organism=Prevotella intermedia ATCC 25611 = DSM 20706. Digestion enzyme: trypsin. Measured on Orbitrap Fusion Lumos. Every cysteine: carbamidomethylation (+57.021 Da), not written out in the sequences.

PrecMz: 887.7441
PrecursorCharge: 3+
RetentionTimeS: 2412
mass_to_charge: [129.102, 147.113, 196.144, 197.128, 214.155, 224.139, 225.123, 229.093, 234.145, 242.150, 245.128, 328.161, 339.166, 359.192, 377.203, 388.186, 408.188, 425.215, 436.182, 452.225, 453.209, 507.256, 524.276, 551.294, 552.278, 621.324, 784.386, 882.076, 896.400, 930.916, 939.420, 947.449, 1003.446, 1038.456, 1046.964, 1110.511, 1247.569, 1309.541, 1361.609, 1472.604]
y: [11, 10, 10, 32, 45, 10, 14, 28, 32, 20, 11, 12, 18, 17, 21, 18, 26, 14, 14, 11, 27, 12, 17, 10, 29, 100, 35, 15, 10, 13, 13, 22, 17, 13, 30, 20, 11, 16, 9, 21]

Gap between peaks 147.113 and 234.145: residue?
Delta = 87.032; match: serine (S) (residue mass 87.032).

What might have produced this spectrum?
QLNNVSGASSLNDNHYYYPFE(me)SK
Match confidence: 90%

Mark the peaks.
129.102 -> y1-18, 147.113 -> y1, 214.155 -> a2, 224.139 -> b2-18, 225.123 -> b2-17, 229.093 -> internal NN, 234.145 -> y2, 242.150 -> b2, 245.128 -> internal PF, 328.161 -> internal NNV, 339.166 -> b3-17, 359.192 -> y3-18, 377.203 -> y3, 388.186 -> internal PFE(me), 408.188 -> internal YPF, 452.225 -> b4-18, 453.209 -> b4-17, 524.276 -> y4, 551.294 -> b5-18, 552.278 -> b5-17, 621.324 -> y5, 784.386 -> b8, 882.076 -> p-17^3+, 930.916 -> b17-17^2+, 939.420 -> b17^2+, 947.449 -> y7, 1003.446 -> y17^2+, 1038.456 -> y18-17^2+, 1046.964 -> y18^2+, 1110.511 -> y8, 1247.569 -> y9, 1361.609 -> y10